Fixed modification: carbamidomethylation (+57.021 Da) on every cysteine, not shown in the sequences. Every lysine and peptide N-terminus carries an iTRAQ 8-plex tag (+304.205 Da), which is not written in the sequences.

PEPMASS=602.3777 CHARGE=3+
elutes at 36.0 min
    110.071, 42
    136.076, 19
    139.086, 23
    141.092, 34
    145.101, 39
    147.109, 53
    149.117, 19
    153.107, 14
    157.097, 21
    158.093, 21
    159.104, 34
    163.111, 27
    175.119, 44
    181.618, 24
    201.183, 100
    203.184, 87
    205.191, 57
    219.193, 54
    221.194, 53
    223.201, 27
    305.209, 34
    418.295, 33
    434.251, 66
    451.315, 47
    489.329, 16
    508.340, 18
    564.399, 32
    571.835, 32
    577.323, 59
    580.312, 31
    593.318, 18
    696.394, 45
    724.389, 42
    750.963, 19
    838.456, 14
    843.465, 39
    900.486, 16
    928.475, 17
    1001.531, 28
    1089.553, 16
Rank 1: EFKEVLK [highly likely]
Molecular formula: C63[13C]21H141N18[15N]3O21; Monoisotopic mass: 1804.1226 Da; Precursor error: -6.3 ppm; Matched intensity: 12%; Bonds covered: 4 of 6; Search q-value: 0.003
Peak assignments:
  451.315 y1
  564.399 y2
  434.251 b1
  571.835 b4++

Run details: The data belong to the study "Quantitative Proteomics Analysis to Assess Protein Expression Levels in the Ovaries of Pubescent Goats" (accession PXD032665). Origin (species): Capra hircus. Conditions of this sample: strain: Anhui white goat; material: ovary; itraq mix: prepubertal and pubertal ovaries. Protein cleavage by trypsin. Mass spectrometer used: Q Exactive HF.